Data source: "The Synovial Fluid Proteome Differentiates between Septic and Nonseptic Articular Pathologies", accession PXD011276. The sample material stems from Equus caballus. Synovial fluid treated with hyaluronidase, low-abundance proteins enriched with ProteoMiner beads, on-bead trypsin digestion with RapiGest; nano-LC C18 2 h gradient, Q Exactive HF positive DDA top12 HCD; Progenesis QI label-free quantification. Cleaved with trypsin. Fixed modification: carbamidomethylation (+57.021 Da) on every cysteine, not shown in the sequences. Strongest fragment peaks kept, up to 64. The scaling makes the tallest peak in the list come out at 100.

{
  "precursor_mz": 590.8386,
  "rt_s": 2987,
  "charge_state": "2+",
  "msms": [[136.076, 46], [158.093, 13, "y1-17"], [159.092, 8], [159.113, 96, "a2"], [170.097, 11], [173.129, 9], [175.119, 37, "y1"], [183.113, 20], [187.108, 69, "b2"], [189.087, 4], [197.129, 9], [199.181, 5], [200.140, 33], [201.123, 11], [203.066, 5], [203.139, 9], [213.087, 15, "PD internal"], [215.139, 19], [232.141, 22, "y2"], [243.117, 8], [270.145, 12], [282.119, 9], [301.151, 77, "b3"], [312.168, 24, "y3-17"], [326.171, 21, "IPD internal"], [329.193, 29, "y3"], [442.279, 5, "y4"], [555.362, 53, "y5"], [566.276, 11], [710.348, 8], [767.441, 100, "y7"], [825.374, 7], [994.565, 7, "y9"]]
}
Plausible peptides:
* SVNIPDLLPGR - near certain
PTMs: none
Molecular formula: C52H89N15O16
Calculated mass: 1179.6612 Da
Share of listed intensity explained: 70%
Cleavages seen: 8 of 10
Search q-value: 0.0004
Source protein: Fibronectin (FN1, Q28377)
Residues: 774-784
Taxon: Equus caballus